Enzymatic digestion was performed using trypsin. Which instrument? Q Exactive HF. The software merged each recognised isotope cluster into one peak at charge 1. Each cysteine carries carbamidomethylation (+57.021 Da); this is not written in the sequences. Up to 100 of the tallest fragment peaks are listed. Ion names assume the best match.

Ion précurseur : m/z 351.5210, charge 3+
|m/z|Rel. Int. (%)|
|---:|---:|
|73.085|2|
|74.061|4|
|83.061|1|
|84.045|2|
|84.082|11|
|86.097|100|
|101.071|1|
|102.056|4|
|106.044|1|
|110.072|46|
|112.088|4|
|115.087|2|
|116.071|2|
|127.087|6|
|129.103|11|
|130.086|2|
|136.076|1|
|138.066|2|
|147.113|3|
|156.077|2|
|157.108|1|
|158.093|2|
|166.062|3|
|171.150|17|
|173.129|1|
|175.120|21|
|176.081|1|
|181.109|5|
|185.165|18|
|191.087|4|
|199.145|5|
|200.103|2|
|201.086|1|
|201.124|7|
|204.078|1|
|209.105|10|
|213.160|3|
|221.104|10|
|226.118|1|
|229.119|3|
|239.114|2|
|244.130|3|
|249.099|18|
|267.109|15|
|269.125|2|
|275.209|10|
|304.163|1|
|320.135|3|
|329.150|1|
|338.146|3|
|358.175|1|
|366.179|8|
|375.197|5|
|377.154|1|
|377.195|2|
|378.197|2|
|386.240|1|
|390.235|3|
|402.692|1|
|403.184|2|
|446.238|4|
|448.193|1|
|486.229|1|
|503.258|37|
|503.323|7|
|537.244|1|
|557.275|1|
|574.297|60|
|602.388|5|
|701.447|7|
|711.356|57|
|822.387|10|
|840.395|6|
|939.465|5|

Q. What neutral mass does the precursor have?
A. 1051.541 Da; that is (m/z − 1.00728) times 3.

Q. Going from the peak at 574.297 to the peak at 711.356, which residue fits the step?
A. Subtraction gives 137.059, which matches the residue mass of histidine (H) (137.059).

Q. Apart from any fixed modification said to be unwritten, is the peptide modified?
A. None to report.

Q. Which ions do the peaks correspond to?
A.
- 175.120: y1 +R
- 304.163: y2 +E
- 375.197: y3 +A
- 446.238: y4 +A
- 503.258: y5 +G
- 574.297: y6 +A
- 711.356: y7 +H
- 840.395: y8 +E
- 939.465: y9 +V
- 213.160: b2 +LV
- 157.108: y1-H2O
- 158.093: y1-NH3
- 358.175: y3-NH3
- 486.229: y5-NH3
- 557.275: y6-NH3
- 822.387: y8-H2O
- 185.165: a2
- 181.109: int HA-CO
- 200.103: int AGA
- 201.086: int AE
- 201.124: int VE-CO
- 209.105: int HA
- 229.119: int VE
- 239.114: int EH-CO
- 249.099: int EH-H2O
- 267.109: int EH
- 320.135: int EHA-H2O
- 338.146: int EHA
- 366.179: int VEH
- 84.045: imm E-H2O
- 86.097: imm L/I
- 102.056: imm E
- 110.072: imm H
- 112.088: imm R-NH3

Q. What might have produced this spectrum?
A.
  LVEHAGAAER, firm